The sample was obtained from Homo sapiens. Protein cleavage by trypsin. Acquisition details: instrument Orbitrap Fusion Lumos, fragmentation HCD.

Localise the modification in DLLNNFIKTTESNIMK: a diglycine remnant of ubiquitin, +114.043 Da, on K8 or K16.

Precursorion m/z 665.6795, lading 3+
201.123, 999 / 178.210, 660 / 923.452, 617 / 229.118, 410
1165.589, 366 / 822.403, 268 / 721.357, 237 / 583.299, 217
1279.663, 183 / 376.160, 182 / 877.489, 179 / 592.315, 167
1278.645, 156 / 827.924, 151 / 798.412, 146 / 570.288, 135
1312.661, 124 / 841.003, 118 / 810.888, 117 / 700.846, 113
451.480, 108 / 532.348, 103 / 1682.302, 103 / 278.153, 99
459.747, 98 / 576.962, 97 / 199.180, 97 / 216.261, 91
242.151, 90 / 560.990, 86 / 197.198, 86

K8 fits y_6 at 721.357, y_7 at 822.403 and y_8 at 923.452; the alternative, K16, fails to. K8 is the modified position, so the peptide reads DLLNNFIK[GG]TTESNIMK.

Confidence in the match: 0.99
What each peak is:
ion	m/z
a_2	201.12
y_8	923.45
b_2	229.12
y_9	1165.59
y_7	822.40
y_6	721.36
y_9^2	583.30
NNF internal	376.16
y_5	592.32
b_5	570.29
y_2	278.15